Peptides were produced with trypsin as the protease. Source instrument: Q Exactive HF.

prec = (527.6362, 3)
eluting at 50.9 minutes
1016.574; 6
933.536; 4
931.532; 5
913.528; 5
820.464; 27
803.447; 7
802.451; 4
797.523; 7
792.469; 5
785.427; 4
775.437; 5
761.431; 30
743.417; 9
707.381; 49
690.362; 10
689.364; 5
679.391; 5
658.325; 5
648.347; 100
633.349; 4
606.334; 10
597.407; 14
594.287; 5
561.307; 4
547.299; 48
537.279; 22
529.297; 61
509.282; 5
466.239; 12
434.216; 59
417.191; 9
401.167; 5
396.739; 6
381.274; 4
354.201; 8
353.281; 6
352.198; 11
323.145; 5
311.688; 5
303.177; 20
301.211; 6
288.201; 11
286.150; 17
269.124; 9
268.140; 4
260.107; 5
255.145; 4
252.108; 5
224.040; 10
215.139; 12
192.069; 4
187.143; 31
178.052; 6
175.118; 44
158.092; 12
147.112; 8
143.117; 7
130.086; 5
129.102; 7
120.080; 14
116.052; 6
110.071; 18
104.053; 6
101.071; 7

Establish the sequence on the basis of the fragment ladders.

The 3+ precursor ion, m/z 527.6362, has neutral mass 1579.887 Da.

Reading from the C-terminal end, the y series starts at water plus a proton (19.018):
y1 175.118: +156.100 = R
y2 303.177: +128.059 = Q
y3 434.216: +131.039 = M
y4 547.299: +113.083 = L/I
y5 648.347: +101.048 = T
y6 761.431: +113.084 = L/I
y8 931.532: +170.101 = a mass that would fit A + V, or G + L/I
Last y ion to MH+: 649.36 = an unread stretch

b fragments, read from the N-terminus, starting with one proton (1.007):
b2 215.139: +214.132 = a mass that would fit L/I + T
b3 352.198: +137.059 = H
b4 466.239: +114.041 = N
b5 537.279: +71.040 = A
b7 707.381: +170.102 = a mass that would fit A + V, or G + L/I
b8 820.464: +113.083 = L/I

Between the cleavages of b 537.279 and y 931.532, by the precursor mass: 113.09 = L/I
Between the cleavages of b 707.381 and y 931.532, by the precursor mass: 57.01 = G

From these steps alone: {214.132}HNALGLLTLMQR. Mass does not tell L from I, so L stands for either.

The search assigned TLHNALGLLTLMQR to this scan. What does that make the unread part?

Gap 214.132 -> TL (214.132)
The peptide's calculated mass is 1579.887 Da.

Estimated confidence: 99%
Peaks accounted for: 101.071 immonium Q, 104.053 immonium M, 110.071 immonium H, 158.092 y1-NH3, 175.118 y1, 187.143 a2, 215.139 b2, 252.108 internal HN, 260.107 internal MQ, 286.150 y2-NH3, 303.177 y2, 323.145 internal HNA, 352.198 b3, 417.191 y3-NH3, 434.216 y3, 466.239 b4, 509.282 a5, 537.279 b5, 547.299 y4, 648.347 y5, 679.391 a7, 689.364 b7-H2O, 707.381 b7, 743.417 y6-H2O, 761.431 y6, 792.469 a8, 802.451 b8-H2O, 820.464 b8, 913.528 y8-H2O, 931.532 y8